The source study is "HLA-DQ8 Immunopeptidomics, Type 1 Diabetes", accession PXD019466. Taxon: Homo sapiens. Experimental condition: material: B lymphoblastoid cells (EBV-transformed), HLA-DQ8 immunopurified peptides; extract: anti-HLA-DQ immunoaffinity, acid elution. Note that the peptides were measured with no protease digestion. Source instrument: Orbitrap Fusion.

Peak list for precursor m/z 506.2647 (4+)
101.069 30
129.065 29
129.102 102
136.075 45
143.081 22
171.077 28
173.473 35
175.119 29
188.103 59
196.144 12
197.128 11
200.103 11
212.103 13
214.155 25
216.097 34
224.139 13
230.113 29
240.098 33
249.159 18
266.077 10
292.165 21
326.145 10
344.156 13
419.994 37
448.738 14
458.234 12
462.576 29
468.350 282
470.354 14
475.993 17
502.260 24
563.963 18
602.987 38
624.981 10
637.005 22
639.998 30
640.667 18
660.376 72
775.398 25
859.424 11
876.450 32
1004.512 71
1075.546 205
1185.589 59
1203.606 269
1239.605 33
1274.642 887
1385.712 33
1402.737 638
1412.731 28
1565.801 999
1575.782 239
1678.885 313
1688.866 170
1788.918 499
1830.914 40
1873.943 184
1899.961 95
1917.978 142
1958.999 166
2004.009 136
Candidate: NTQIYKAQAQTDRESLR (confidence 0.99)
PTMs: none
Formula: C84H140N28O30
Calculated mass: 2021.0290 Da
Precursor mass error: +0.3 ppm
Matched intensity: 67%
Bonds covered: 12 of 16
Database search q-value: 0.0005
Protein match: HLA class I histocompatibility antigen, B alpha chain (HLA-B, P01889)
Protein positions: 87-103
Ions assigned: imm Y = 136.075, y_1 = 175.119, a_2 = 188.103, internal AQ = 200.103, internal TQ-H2O = 212.103, b_2 = 216.097, internal TQ = 230.113, internal YK = 292.165, b_3-H2O = 326.145, b_3 = 344.156, y_15+++ = 602.987, y_5 = 660.376, y_6 = 775.398, y_7-NH3 = 859.424, y_7 = 876.450, y_8 = 1004.512, y_9 = 1075.546, y_10-H2O = 1185.589, y_10 = 1203.606, y_11 = 1274.642, y_12-NH3 = 1385.712, y_12 = 1402.737, y_13 = 1565.801, y_14 = 1678.885, y_15-H2O = 1788.918